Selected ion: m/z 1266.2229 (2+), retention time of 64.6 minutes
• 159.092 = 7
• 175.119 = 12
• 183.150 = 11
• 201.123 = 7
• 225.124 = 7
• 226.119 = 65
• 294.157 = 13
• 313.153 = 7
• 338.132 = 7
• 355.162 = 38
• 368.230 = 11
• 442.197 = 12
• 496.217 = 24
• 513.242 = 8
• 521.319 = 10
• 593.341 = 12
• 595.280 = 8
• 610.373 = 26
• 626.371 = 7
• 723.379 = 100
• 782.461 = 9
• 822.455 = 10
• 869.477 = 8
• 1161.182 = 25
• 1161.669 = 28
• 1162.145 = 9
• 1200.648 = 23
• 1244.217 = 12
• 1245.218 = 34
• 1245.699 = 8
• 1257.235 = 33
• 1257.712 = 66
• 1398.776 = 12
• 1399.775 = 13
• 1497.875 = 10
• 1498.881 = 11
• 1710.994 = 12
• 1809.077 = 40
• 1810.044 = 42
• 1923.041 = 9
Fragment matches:
* 175.12 = y1 +R
* 610.37 = y5
* 782.46 = y7 +TA
* 869.48 = y8 +S
* 1200.65 = y11 +SML
* 1398.78 = y13 +VV
* 1497.88 = y14 +V
* 1809.08 = y17 +VLV
* 1161.18 = y22 2+
* 521.32 = b5
* 723.38 = b7 +SD
* 822.46 = b8 +V
* 368.23 = y3-NH3
* 593.34 = y5-NH3
* 183.15 = a2
* 1257.24 = precursor-H2O 2+
* 1257.71 = precursor-NH3 2+
* 201.12 = int LS
* 226.12 = int PQ
* 513.24 = int PGRSD
* 1399.78 = y13 isotope
* 1498.88 = y14 isotope
Leading candidate: PLPGRSDVLVVVVSMLSTAPQPIR (90%)
Mods: none
Elemental formula: C113H195N31O32S
Calculated mass: 2530.4305 Da
Backbone bonds with an ion: 11 of 23
Protein match: ADP-ribosylation factor-binding protein GGA1 (GGA1, Q9UJY5)
Location: 533-556
Species: Homo sapiens
Observed mass: 2530.431 Da
Stretches of unproven order: P1-L2, P3-R5, S6-D7, L9-V10, S14-L16, T18-A19, P20-I23

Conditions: Sample from Homo sapiens. Precursors were fragmented using HCD.